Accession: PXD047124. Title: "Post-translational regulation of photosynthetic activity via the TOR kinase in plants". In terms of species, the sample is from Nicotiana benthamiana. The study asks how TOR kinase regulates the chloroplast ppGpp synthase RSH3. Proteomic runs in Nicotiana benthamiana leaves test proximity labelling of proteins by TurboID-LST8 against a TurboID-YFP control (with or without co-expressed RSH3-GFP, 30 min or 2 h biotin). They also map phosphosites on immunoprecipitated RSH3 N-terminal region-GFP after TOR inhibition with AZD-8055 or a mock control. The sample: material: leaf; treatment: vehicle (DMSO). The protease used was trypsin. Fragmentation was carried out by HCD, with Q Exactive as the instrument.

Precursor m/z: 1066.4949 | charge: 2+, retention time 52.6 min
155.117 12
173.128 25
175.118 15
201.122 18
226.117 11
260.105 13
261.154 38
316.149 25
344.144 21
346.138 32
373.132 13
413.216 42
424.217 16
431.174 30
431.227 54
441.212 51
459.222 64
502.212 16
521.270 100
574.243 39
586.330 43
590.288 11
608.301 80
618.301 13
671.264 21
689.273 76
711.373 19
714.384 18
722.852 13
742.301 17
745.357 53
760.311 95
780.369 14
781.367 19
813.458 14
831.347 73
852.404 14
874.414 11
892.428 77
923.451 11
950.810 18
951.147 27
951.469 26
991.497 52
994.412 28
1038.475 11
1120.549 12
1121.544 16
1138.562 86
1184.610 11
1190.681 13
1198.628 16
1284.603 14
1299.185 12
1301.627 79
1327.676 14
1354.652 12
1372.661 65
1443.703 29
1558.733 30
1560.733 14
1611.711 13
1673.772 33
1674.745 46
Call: [Gln->pyro-Glu]-QFSIDDAAYFVFHSPYNK - very high
Modifications: cyclisation to pyroglutamate on the N-terminus
Molecular formula: C102H134N22O29
Intensity explained: 74%
Cleavages seen: 14 of 17
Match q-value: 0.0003
Measured neutral mass: 2130.975 Da
Order taken from the database: Q1-S3, N17-K18
Fragment assignments: y4 = 521.270; b7 = 760.311; y9 = 1138.562; y5 = 608.301; y10 = 1301.627; y7 = 892.428; b6 = 689.273; b8 = 831.347; y11 = 1372.661; b4 = 459.222; a4 = 431.227; y6 = 745.357; y8 = 991.497; b4-H2O = 441.212; b5 = 574.243; y2 = 261.154; b3 = 346.138; y13 = 1558.733; int(SIDD) = 431.174; y12 = 1443.703; b9 = 994.412; int(SID) = 316.149; int(SI-CO) = 173.128; int(IDD) = 344.144; b6-H2O = 671.264; int(SI) = 201.122; b7-H2O = 742.301; y3 = 424.217; y9-NH3 = 1121.544; y10-NH3 = 1284.603; b14 = 1611.711; int(DDAA) = 373.132; y11-H2O = 1354.652; y9-H2O = 1120.549; y5-H2O = 590.288; y7-H2O = 874.414